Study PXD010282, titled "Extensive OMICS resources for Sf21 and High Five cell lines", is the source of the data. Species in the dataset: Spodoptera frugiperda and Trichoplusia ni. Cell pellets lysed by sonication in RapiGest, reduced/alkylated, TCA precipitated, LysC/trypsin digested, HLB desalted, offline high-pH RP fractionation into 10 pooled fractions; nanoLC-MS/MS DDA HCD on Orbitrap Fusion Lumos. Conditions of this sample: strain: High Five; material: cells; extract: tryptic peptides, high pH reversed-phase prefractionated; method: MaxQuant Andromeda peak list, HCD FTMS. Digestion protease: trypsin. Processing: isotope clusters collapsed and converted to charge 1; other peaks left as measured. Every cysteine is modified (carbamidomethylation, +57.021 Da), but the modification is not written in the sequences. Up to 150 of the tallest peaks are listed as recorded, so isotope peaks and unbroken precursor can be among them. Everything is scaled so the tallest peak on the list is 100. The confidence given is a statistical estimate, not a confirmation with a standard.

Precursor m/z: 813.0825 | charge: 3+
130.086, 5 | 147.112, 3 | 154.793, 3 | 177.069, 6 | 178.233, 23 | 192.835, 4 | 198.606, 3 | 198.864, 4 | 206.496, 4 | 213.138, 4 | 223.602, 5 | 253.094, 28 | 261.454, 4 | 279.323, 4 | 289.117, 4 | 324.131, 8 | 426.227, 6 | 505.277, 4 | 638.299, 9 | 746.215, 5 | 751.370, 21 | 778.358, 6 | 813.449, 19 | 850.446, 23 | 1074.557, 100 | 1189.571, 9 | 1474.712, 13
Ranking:
#1 DHASVQLVIADVDPATGRAADTSK	high
Modifications: none
Chemical formula: C102H169N31O38
Intensity explained: 67%
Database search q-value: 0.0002
Precursor neutral mass: 2436.226 Da
Residues whose order the peaks leave open: D1-H2, S4-Q6, A10-V12, P14-S23
Marked peaks:
* 130.09 = y1-NH3
* 147.11 = y1
* 253.09 = b2
* 324.13 = b3
* 638.30 = b6
* 751.37 = b7
* 850.45 = b8
* 1074.56 = y11
* 1189.57 = y12
* 1474.71 = y15